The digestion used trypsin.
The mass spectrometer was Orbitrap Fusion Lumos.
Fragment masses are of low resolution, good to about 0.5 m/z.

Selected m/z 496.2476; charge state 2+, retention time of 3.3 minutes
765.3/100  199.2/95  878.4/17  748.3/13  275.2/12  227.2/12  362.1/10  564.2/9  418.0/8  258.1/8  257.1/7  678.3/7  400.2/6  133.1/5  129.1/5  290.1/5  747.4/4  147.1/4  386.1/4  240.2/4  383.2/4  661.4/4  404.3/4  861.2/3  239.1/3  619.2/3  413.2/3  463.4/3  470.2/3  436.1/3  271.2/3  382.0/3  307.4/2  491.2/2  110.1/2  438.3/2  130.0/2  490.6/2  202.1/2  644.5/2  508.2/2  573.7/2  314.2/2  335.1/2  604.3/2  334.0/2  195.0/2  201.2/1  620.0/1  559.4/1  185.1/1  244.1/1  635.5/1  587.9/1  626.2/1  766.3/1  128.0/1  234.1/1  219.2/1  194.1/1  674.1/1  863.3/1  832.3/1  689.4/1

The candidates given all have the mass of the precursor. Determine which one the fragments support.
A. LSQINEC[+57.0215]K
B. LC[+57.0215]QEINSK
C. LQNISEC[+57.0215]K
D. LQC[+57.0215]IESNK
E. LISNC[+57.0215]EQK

E (LISNC[+57.0215]EQK). Looking at matched b and y ions, we get 6 for A, 4 for B, 4 for C, 4 for D and 11 for E.

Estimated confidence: 0.99
Fragment ions: 129.1 -> y1-H2O; 147.1 -> y1; 199.2 -> a2; 227.2 -> b2; 257.1 -> y2-H2O; 258.1 -> y2-NH3; 275.2 -> y2; 314.2 -> b3; 383.2 -> y6^2; 386.1 -> y3-H2O; 404.3 -> y3; 564.2 -> y4; 661.4 -> y5-NH3; 678.3 -> y5; 748.3 -> y6-NH3; 765.3 -> y6; 766.3 -> y6 iso1; 878.4 -> y7